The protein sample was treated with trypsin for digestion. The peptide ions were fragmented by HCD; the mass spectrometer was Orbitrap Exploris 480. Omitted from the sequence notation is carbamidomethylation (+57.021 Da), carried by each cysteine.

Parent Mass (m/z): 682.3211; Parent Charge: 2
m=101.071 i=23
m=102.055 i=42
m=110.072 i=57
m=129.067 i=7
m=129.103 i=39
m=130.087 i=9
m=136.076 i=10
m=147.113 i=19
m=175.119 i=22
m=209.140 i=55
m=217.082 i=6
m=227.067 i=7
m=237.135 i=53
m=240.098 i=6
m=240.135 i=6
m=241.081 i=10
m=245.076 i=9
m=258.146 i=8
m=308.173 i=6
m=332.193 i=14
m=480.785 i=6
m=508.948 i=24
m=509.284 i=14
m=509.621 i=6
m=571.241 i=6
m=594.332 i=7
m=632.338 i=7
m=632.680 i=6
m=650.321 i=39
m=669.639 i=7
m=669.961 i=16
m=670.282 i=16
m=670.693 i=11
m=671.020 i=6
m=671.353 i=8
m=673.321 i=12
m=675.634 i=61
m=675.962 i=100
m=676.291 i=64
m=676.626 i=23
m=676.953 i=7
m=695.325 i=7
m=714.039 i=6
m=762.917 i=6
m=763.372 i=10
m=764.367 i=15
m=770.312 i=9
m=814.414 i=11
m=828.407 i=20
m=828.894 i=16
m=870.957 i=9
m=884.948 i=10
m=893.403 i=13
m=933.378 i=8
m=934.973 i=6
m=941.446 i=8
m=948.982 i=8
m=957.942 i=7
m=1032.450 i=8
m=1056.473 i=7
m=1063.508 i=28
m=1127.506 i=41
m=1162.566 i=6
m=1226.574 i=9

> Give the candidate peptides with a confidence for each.
1. HVADM[Oxidation]AEYVGQK | 0.99

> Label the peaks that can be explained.
147.113 [y1], 332.193 [y3], 594.332 [y5], 941.446 [y8], 1056.473 [y9], 1127.506 [y10], 1226.574 [y11], 237.135 [b2], 308.173 [b3], 770.312 [b7], 933.378 [b8], 1032.450 [b9], 129.103 [y1-H2O], 130.087 [y1-NH3], 258.146 [y2-NH3], 1063.508 [y10-CH4SO], 209.140 [a2], 650.321 [p-CH4SO++], 673.321 [p-H2O++], 101.071 [Q immonium], 102.055 [E immonium], 110.072 [H immonium], 136.076 [Y immonium]